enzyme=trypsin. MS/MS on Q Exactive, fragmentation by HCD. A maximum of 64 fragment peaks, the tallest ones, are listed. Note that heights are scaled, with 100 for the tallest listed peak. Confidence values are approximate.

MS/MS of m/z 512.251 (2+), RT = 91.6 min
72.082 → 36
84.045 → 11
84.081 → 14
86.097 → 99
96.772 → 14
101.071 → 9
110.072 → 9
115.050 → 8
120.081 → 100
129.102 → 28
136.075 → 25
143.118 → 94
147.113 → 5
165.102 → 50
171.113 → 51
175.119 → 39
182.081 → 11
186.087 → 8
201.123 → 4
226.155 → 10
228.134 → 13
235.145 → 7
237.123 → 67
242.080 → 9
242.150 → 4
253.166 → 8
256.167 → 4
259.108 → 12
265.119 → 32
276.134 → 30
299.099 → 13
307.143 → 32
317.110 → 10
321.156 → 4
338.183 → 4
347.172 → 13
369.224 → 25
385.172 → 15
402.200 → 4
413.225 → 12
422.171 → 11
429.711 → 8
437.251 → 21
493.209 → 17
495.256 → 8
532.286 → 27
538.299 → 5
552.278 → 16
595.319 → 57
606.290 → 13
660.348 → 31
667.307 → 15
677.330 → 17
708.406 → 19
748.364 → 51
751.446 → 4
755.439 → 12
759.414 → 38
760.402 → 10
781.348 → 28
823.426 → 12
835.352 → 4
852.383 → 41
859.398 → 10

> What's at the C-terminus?
Lysine [K].

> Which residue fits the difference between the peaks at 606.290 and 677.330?
The gap amounts to 71.040; the matching residue is alanine (A) at residue mass 71.037.

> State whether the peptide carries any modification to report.
Yes. Present: carbamidomethylation on C8.

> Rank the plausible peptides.
FQAALADC[Carbamidomethyl]K
P(correct): 0.99

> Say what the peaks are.
  120.081 imm(F)
  86.097 imm(L/I)
  748.364 y7
  307.143 y2
  276.134 b2
  129.102 y1-H2O
  493.209 y4
  677.330 y6
  84.081 imm(K-NH3)
  606.290 y5
  347.172 b3
  259.108 b2-NH3
  422.171 y3
  84.045 imm(Q-NH3)
  859.398 y8-NH3
  101.071 imm(Q)
  429.711 y8-H2O++
  147.113 y1
  256.167 int AAL

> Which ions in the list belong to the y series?
y1, y2, y3, y4, y5, y6 and y7.